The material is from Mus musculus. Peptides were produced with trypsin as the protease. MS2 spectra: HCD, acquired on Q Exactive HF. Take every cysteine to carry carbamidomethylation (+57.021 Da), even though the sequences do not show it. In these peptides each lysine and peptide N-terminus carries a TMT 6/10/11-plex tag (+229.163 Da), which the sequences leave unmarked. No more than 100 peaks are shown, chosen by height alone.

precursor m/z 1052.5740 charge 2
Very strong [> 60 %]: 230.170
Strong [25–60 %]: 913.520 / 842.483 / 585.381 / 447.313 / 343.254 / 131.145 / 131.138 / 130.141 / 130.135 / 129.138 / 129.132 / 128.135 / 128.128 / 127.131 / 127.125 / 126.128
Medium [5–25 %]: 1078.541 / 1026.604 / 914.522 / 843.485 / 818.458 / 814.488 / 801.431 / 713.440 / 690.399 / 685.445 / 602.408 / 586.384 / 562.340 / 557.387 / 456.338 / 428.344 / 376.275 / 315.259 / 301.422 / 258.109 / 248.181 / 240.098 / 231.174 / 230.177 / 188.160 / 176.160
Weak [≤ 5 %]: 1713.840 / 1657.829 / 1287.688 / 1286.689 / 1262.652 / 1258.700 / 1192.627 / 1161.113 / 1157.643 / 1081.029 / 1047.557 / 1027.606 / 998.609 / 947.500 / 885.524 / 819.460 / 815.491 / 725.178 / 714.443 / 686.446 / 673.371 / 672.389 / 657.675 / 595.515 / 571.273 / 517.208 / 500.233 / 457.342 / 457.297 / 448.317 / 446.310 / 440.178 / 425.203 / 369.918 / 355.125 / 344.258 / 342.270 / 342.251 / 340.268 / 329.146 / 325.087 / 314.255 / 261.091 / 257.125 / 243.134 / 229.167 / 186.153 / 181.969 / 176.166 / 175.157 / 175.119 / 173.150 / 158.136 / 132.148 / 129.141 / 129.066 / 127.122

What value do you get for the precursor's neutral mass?
Multiplying (m/z − 1.00728) by 2 gives a neutral mass of 2103.133 Da.

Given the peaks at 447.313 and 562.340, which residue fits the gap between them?
Difference 115.027, in line with aspartate (D) (residue mass 115.027).

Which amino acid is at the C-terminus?
Lysine [K].

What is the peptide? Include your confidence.
1. LLEQEALMEQQDAK - confident

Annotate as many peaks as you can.
ion	m/z
tag reporter	126.128
tag reporter	127.122
tag reporter	127.125
tag reporter	127.131
tag reporter	128.128
tag reporter	128.135
tag reporter	129.132
tag reporter	129.138
tag reporter	129.141
tag reporter	130.135
tag reporter	130.141
tag reporter	131.138
tag reporter	131.145
tag reporter+i	132.148
whole tag	230.170
whole tag+i	231.174
int EQ-18	240.098
int LE	243.134
int QQ	257.125
int EQ	258.109
int ME	261.091
a1	315.259
int QEA	329.146
b1	343.254
b1+i	344.258
y1	376.275
a2	428.344
y2	447.313
y2+i	448.317
b2	456.338
b2+i	457.342
int LEQE	500.233
int MEQQ	517.208
a3	557.387
y3	562.340
b3	585.381
b3+i	586.384
y4-18	672.389
y4-17	673.371
a4	685.445
a4+i	686.446
y4	690.399
b4	713.440
b4+i	714.443
y5-17	801.431
a5	814.488
a5+i	815.491
y5	818.458
y5+i	819.460
b5	842.483
b5+i	843.485
a6	885.524
b6	913.520
b6+i	914.522
y6	947.500
a7	998.609
b7	1026.604
b7+i	1027.606
y7	1078.541
b8	1157.643
a9	1258.700
y9	1262.652
b9	1286.689
b9+i	1287.688
b12	1657.829

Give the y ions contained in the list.
y1, y2, y3, y4, y5, y6, y7 and y9.

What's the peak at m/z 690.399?
That's y4 at m/z 690.399, in other words the last 4 residues (QDAK), charge 1+.

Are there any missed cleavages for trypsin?
Missed cleavages: none.

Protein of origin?
Formin-like protein 2 (Fmnl2, A2APV2), residues 1001 to 1014.